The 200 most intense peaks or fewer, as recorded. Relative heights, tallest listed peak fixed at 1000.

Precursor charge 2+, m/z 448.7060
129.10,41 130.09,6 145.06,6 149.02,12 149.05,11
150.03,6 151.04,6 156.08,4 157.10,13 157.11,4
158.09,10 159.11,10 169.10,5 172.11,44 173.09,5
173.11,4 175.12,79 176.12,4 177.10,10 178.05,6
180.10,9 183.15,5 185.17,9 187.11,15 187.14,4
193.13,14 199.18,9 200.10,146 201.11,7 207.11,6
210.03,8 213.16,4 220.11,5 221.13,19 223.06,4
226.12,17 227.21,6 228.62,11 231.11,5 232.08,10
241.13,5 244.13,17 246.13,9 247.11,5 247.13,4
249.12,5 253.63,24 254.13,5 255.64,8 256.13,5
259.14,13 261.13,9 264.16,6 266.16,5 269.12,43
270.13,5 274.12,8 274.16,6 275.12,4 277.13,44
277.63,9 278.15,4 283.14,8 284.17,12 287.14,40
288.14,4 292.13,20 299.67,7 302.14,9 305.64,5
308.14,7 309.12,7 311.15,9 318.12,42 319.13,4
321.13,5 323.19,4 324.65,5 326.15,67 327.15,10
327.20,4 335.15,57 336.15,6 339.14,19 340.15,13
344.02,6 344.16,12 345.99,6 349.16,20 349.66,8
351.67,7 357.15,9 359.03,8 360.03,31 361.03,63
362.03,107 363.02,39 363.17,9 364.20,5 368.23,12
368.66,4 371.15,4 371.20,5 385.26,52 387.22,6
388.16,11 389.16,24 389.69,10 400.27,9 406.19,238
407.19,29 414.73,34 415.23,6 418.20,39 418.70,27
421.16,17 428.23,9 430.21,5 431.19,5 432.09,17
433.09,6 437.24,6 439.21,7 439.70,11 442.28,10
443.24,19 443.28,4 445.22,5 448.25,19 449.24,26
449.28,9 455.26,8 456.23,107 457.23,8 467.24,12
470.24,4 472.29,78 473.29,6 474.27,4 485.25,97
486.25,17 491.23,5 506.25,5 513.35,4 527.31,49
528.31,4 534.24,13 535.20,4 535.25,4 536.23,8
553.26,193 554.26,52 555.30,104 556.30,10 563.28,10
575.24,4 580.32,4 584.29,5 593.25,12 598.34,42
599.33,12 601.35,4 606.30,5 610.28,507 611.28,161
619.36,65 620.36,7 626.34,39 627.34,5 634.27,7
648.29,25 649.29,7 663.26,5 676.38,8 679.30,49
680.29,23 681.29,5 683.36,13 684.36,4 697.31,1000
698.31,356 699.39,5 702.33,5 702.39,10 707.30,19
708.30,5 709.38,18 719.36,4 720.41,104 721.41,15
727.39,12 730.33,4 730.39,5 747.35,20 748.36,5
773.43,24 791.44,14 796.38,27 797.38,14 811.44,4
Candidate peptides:
1. (+43.01)-GVSGFAC(+57.02)R | 90%
PTMs: carbamylation on the N-terminus and carbamidomethylation on C7
Molecular formula: C36H57N13O12S
Calculated monoisotopic mass: 895.3970 Da
Error: +0.5 ppm
Share of listed intensity explained: 62%
Bond coverage: 7 of 7
Source protein: Putative regulatory protein FmdB zinc ribbon domain-containing protein (cbdbA1440, A0A916KN41)
Residues: 40-47
Assigned peaks: 145.06 (internal SG) | 157.11 (y1-H2O+) | 158.09 (y1-NH3+) | 159.11 (internal VS-CO) | 169.10 (internal VS-H2O) | 172.11 (a2+) | 173.11 (a2+ 13C) | 175.12 (y1+) | 176.12 (y1+ 13C) | 187.11 (internal VS) | 200.10 (b2+) | 201.11 (b2+ 13C) | 226.12 (internal VSG-H2O) | 232.08 (internal AC(+57.02)) | 244.13 (internal VSG) | 259.14 (a3+) | 269.12 (b3-H2O+) | 270.13 (b3-H2O+ 13C) | 274.12 (internal SGF-H2O) | 277.13 (y4++) | 277.63 (y4++ 13C) | 287.14 (b3+) | 288.14 (b3+ 13C) | 292.13 (internal SGF) | 305.64 (y5++) | 318.12 (y2-NH3+) | 319.13 (y2-NH3+ 13C) | 326.15 (b4-H2O+) | 327.15 (b4-H2O+ 13C) | 335.15 (y2+) | 336.15 (y2+ 13C) | 340.15 (y6-H2O++) | 344.16 (b4+) | 349.16 (y6++) | 349.66 (y6++ 13C) | 363.17 (internal SGFA) | 389.16 (y3-NH3+) | 389.69 (y7-H2O++) | 406.19 (y3+) | 407.19 (y3+ 13C) | 439.70 (precursor-H2O++) | 491.23 (b5+) | 535.25 (y4-H2O+) | 536.23 (y4-NH3+) | 553.26 (y4+) | 554.26 (y4+ 13C) | 593.25 (y5-NH3+) | 610.28 (y5+) | 611.28 (y5+ 13C) | 679.30 (y6-H2O+) | 680.29 (y6-NH3+) | 681.29 (y6-NH3+ 13C) | 697.31 (y6+) | 698.31 (y6+ 13C) | 796.38 (y7+) | 797.38 (y7+ 13C)

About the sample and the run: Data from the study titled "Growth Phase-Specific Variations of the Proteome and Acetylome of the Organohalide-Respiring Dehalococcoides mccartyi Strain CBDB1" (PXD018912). Source organism: Dehalococcoides mccartyi CBDB1. The study examines how the proteome and the lysine acetylome of the organohalide-respiring bacterium Dehalococcoides mccartyi strain CBDB1 change across growth phases when it grows on 1,2,3-trichlorobenzene. Triplicate cultures were harvested in exponential and stationary phase. A second experiment also covered the inoculum and a control culture without electron acceptor, alongside transcript quantification of reductive dehalogenase genes. Conditions of this sample: strain: CBDB1; material: cells; medium: carbonate-buffered synthetic medium with acetate, hydrogen and 1,2,3-trichlorobenzene. Enzymatic digestion was performed using trypsin.